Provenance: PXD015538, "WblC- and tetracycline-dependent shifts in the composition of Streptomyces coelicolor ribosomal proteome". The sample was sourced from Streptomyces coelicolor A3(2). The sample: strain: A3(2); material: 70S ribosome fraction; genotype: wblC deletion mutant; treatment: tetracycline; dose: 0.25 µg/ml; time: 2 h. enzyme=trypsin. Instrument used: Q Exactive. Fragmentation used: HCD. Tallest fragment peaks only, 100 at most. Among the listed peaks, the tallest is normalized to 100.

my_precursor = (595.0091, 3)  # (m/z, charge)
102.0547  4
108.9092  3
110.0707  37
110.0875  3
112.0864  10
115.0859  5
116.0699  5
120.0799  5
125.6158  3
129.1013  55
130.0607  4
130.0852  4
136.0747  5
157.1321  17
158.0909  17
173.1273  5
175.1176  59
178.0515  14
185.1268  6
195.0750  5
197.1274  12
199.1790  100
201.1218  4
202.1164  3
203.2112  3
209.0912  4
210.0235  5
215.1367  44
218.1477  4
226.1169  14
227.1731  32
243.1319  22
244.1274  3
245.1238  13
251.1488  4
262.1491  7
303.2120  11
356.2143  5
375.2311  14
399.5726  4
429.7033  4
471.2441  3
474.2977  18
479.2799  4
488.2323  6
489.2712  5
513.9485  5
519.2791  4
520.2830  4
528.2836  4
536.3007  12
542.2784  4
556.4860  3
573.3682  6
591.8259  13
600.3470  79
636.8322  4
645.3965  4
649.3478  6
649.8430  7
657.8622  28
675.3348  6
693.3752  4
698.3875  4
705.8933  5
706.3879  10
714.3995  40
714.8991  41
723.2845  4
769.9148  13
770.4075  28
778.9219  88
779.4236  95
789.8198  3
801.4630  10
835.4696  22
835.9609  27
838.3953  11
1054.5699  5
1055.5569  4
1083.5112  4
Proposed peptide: IIELDKNRNNVVLSR
Confidence in the match: 0.99
Also possible: n/a
Formula: C76H135N25O24 | Monoisotopic mass: 1782.0112 Da | Error: -3.2 ppm | Backbone bonds with an ion: 13 of 14 | Organism: Streptomyces coelicolor
Ion assignments: y1 (175.12); y2 (262.15); y3 (375.23); y4 (474.30); y5 (573.37); y7 (801.46); y8^2 (479.28); y9^2 (536.30); y10^2 (600.35); y11^2 (657.86); y12^2 (714.40); y13^2 (778.92); y14^2 (835.47); b2 (227.17); b3 (356.21); y1-17 (158.09); y2-17 (245.12); y9-17 (1054.57); y10-17^2 (591.83); y11-17^2 (649.35); y12-17^2 (705.89); y13-18^2 (769.91); y13-17^2 (770.41); a2 (199.18); int(LS-28) (173.13); int(LS) (201.12); int(IE-28) (215.14); int(IE) (243.13); int(DK) (244.13); int(IELD) (471.24); imm(E) (102.05); imm(R-17) (112.09); y12^2+i (714.90); y13^2+i (779.42)